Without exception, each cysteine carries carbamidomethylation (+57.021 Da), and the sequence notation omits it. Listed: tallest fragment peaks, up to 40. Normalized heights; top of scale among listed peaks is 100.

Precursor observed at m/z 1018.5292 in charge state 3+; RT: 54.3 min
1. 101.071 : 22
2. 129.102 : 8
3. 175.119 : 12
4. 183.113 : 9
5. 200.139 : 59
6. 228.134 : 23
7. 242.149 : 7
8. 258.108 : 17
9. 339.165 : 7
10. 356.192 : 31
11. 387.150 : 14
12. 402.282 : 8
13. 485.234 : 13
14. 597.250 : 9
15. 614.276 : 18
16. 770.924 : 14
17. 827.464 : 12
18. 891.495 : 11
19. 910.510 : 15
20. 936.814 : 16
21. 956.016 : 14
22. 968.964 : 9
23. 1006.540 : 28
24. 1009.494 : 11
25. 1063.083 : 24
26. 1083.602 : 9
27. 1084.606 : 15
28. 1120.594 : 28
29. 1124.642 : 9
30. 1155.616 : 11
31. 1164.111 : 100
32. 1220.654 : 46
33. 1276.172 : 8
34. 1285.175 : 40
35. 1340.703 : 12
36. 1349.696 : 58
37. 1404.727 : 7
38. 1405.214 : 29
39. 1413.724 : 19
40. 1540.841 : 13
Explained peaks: 175.12 y1 | 402.28 y3 | 910.51 y7 | 1124.64 y9 | 1540.84 y14 | 770.92 y14^2 | 827.46 y15^2 | 891.50 y16^2 | 956.02 y17^2 | 1006.54 y18^2 | 1063.08 y19^2 | 1120.59 y20^2 | 1164.11 y21^2 | 1220.65 y22^2 | 1285.18 y23^2 | 1349.70 y24^2 | 1413.72 y25^2 | 228.13 b2 | 356.19 b3 | 485.23 b4 | 614.28 b5 | 1276.17 y23-H2O^2 | 1404.73 y25-H2O^2 | 1405.21 y25-NH3^2 | 339.17 b3-NH3 | 597.25 b5-NH3 | 200.14 a2 | 242.15 int. LQ | 258.11 int. QE | 387.15 int. QEE | 101.07 Imm-Q
Possible peptides:
- NLQEEISDLTEQLGSSGKTIHELEKVR [99%]
PTMs: none
Formula: C129H217N37O48
Calculated monoisotopic mass: 3052.5677 Da
Precursor mass error: -0.6 ppm
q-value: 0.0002
Species: Homo sapiens
Stretches of unproven order: N1-L2, G14-K18, T19-I20, H21-E24, K25-V26

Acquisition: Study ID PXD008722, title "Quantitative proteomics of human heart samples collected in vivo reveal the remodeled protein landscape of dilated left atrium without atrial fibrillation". Organism: Homo sapiens. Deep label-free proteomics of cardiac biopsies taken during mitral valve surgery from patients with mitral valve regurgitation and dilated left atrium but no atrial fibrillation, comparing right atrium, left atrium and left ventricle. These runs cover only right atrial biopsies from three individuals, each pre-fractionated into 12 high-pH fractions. The sample: material: right atrium biopsy; clinical group: mitral valve regurgitation; fraction: 8. The digestion used trypsin. Run on Q Exactive, fragmented with HCD.